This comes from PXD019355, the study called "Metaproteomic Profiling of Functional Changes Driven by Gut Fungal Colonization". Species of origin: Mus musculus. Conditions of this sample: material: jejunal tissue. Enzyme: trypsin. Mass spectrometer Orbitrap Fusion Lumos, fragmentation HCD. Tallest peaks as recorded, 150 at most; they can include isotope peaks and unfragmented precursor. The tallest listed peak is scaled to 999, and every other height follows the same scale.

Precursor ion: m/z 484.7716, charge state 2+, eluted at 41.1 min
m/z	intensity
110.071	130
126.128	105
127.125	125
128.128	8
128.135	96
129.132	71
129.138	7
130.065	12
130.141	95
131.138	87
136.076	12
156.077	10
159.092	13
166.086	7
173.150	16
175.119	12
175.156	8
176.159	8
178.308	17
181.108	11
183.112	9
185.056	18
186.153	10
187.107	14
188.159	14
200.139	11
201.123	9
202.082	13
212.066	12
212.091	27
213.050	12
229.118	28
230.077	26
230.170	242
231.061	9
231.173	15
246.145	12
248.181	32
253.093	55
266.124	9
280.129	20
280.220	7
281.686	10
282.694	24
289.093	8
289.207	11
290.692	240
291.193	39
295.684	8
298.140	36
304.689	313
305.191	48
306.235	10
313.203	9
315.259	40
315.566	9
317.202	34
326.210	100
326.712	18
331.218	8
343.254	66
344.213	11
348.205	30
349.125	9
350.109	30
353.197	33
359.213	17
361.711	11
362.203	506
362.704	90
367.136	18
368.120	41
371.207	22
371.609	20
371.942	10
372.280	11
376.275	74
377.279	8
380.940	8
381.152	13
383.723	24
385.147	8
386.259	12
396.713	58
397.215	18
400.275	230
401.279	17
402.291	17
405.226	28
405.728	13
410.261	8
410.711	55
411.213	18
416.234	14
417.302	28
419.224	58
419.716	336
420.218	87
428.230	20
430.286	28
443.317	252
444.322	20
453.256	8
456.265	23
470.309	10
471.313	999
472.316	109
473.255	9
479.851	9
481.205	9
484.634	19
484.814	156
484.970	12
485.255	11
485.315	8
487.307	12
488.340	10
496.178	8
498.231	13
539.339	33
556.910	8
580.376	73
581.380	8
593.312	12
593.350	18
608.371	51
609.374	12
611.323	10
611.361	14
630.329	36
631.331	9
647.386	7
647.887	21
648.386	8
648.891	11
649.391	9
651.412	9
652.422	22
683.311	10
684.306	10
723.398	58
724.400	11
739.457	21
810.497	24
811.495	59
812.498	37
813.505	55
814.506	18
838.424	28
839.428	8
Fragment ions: y2 +NL (246.145) | y4 +HD (498.231) | b1 +[TMT6plex]-L (343.254) | b2 +G (400.275) | b3 +A (471.313) | b4 +H (608.371) | b4^2 (304.689) | b5 +D (723.398) | b5^2 (362.203) | b6^2 +N (419.224) | y2-NH3 (229.118) | y4-NH3 (481.205) | b4-H2O^2 (295.684) | b5-H2O^2 (353.197) | b6-NH3^2 (410.711) | a1 (315.259) | a2 (372.280) | a3 (443.317) | a4 (580.376) | int(DN-CO) (202.082) | int(DN) (230.077) | int(HD) (253.093) | int(GAH) (266.124) | int(HDN) (367.136) | int(GAHD) (381.152) | immonium H (110.071) | tag ion (230.170) | reporter (126.128) | reporter (127.125) | reporter (128.128) | reporter (128.135) | reporter (129.132) | reporter (129.138) | reporter (130.141) | reporter (131.138) | tag ion+i (231.173) | b4^2+i (305.191) | b5^2+i (362.704) | b2+i (401.279) | b6-NH3^2+i (411.213) | a3+i (444.322) | b3+i (472.316) | a4+i (581.380) | b4+i (609.374) | b5+i (724.400)
Proposed peptide: [TMT6plex]-LGAHDNL
Assignment confidence: 0.90
Molecular formula: C39[13C]4H70N11[15N]O13
Intensity explained: 61%
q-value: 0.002
Protein: Fatty acid-binding protein, intestinal (Fabp2, P55050)
Protein positions: 31-37
Observed mass: 967.529 Da
Peptide ends: one end was not made by the enzyme
Residues the ladder does not order: none